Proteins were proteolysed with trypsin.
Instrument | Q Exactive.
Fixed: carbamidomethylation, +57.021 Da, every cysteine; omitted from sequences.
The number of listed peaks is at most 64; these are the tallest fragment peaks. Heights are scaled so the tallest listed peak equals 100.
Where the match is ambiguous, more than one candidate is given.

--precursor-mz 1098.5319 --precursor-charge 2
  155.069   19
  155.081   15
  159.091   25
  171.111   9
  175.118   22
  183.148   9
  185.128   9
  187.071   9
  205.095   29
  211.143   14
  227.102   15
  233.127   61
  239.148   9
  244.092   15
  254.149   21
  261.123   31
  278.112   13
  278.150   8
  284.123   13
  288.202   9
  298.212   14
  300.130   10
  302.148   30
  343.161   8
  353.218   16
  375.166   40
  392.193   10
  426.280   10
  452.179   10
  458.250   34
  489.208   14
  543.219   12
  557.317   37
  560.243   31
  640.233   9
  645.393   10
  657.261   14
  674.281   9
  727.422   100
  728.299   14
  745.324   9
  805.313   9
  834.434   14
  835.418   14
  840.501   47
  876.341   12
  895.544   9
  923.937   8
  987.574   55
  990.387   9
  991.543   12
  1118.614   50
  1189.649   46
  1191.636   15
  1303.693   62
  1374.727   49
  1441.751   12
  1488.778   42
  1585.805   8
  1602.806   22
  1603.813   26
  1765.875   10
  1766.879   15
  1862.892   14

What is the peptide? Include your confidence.
FGEPYNNANAMFIGIVRPW (firm)

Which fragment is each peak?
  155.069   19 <unknown>
  155.081   15 <unknown>
  159.091   25 <W immonium>
  171.111   9 <int IG>
  175.118   22 <unknown>
  183.148   9 <unknown>
  185.128   9 <unknown>
  187.071   9 <int GE>
  205.095   29 <b_2>
  211.143   14 <unknown>
  227.102   15 <int EP>
  233.127   61 <int PY-28>
  239.148   9 <unknown>
  244.092   15 <unknown>
  254.149   21 <unknown>
  261.123   31 <int PY>
  278.112   13 <int YN>
  278.150   8 <unknown>
  284.123   13 <int GEP>
  288.202   9 <unknown>
  298.212   14 <unknown>
  300.130   10 <int NNA>
  302.148   30 <y_2>
  343.161   8 <unknown>
  353.218   16 <unknown>
  375.166   40 <int PYN>
  392.193   10 <unknown>
  426.280   10 <int GIVR>
  452.179   10 <unknown>
  458.250   34 <y_3>
  489.208   14 <int PYNN>
  543.219   12 <unknown>
  557.317   37 <y_4>
  560.243   31 <int PYNNA>
  640.233   9 <unknown>
  645.393   10 <unknown>
  657.261   14 <unknown>
  674.281   9 <unknown>
  727.422   100 <y_6>
  728.299   14 <unknown>
  745.324   9 <unknown>
  805.313   9 <b_7-17>
  834.434   14 <unknown>
  835.418   14 <unknown>
  840.501   47 <y_7>
  876.341   12 <b_8-17>
  895.544   9 <unknown>
  923.937   8 <unknown>
  987.574   55 <y_8>
  990.387   9 <b_9-17>
  991.543   12 <unknown>
  1118.614   50 <y_9>
  1189.649   46 <y_10>
  1191.636   15 <unknown>
  1303.693   62 <y_11>
  1374.727   49 <y_12>
  1441.751   12 <unknown>
  1488.778   42 <y_13>
  1585.805   8 <unknown>
  1602.806   22 <y_14>
  1603.813   26 <y_14 isotope>
  1765.875   10 <y_15>
  1766.879   15 <y_15 isotope>
  1862.892   14 <unknown>